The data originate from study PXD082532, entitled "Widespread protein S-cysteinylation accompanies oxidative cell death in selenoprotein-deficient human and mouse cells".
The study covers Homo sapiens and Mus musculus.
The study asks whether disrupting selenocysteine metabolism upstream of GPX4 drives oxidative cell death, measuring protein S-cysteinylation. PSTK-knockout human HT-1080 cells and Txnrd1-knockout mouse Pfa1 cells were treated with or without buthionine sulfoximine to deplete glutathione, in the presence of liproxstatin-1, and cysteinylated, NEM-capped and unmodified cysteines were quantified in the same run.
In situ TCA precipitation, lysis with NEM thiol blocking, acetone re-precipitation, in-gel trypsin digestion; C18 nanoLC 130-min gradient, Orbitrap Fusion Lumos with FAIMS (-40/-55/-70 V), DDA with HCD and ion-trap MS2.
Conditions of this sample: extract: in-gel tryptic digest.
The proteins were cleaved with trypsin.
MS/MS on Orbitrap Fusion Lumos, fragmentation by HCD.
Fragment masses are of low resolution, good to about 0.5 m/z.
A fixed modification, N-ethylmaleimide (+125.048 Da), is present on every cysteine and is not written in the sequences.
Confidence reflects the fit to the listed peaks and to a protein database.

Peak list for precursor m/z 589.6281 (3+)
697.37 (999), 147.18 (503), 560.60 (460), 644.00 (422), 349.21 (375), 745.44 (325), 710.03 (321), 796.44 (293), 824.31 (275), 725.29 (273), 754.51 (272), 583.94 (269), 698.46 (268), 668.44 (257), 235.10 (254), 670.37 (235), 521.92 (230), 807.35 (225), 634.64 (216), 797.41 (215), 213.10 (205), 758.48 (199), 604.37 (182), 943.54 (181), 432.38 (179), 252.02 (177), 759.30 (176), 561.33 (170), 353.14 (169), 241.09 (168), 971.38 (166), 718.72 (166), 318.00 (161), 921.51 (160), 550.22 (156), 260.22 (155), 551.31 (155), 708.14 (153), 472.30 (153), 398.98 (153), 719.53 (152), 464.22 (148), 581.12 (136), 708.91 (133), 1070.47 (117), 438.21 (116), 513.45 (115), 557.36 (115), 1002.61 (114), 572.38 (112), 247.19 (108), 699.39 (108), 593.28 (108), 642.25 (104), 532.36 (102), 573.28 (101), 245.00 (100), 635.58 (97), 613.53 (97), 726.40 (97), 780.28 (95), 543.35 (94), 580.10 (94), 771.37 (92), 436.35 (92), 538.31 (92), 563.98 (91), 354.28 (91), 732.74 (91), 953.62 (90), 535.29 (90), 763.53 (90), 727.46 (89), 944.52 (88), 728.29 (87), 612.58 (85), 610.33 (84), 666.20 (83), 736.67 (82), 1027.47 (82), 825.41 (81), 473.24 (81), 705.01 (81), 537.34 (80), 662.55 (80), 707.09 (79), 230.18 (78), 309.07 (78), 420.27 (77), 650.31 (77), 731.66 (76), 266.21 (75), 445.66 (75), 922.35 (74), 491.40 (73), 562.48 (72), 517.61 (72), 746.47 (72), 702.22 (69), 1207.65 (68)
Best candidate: NDTKEDVFVHQTAIK plus a sodium ion in place of a proton (+21.982 Da), site not determined, good, 90%
Peak labels: 147.18 (y1) | 260.22 (y2) | 432.38 (y4) | 697.37 (y6) | 349.21 (y6++) | 796.44 (y7) | 398.98 (y7++) | 266.21 (y7+++) | 943.54 (y8) | 521.92 (y9++) | 644.00 (y11++) | 708.14 (y12++) | 758.48 (y13++) | 252.02 (b2) | 353.14 (b3) | 241.09 (b4++) | 610.33 (b5) | 725.29 (b6) | 824.31 (b7) | 971.38 (b8) | 1070.47 (b9) | 1207.65 (b10) | 604.37 (b10++) | 668.44 (b11++) | 754.51 (b13++) | 543.35 (y5-NH3) | 464.22 (b4-NH3) | 710.03 (b12-H2O++) | 745.44 (b13-H2O++) | 472.30 (y8++ or y12+++) | 583.94 (precursor-H2O+++) | 698.46 (y6 isotope) | 726.40 (b6 isotope) | 825.41 (b7 isotope) | 944.52 (y8 isotope)